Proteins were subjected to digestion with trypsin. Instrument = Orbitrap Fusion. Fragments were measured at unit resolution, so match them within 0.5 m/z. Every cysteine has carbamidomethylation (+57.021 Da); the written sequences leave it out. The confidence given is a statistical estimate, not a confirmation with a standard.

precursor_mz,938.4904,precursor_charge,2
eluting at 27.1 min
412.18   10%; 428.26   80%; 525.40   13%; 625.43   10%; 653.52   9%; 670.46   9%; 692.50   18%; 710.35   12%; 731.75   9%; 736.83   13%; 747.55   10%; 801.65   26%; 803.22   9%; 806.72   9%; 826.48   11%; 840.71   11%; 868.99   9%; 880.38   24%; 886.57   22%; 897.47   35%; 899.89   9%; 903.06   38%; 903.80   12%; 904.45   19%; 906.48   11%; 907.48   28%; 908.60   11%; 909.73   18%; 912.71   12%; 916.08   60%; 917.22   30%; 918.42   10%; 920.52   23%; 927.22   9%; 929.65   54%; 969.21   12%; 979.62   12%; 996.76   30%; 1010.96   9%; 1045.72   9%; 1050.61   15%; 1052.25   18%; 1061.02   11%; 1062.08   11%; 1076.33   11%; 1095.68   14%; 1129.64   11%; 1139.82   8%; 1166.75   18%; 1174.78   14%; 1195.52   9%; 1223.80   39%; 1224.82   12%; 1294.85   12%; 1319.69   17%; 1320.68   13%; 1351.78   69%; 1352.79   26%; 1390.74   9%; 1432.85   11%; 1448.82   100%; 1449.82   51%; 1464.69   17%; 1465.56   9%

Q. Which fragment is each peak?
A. {"y4": 428.26, "y6 +LE": 670.46, "y8 +GV": 826.48, "y9 +A": 897.47, "y10 +V": 996.76, "y11 +V": 1095.68, "y12 +A": 1166.75, "y13 +G": 1223.80, "y14 +A": 1294.85, "y15 +G": 1351.78, "y16 +I": 1464.69, "y17^2 +H": 801.65, "b3 +NCH": 412.18, "b4 +I": 525.40, "b7 +GAG": 710.35, "b9 +AV": 880.38, "b11 +VA": 1050.61, "b14 +GVL": 1319.69, "b15 +E": 1448.82, "a6": 625.43, "b10 or y10-17": 979.62, "p-18^2": 929.65, "y13 iso1": 1224.82, "b14 iso1": 1320.68, "y15 iso1": 1352.79, "b15 iso1": 1449.82, "y16 iso1": 1465.56}

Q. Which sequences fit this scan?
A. NCHIGAGAVVAGVLEPPSK (almost certain)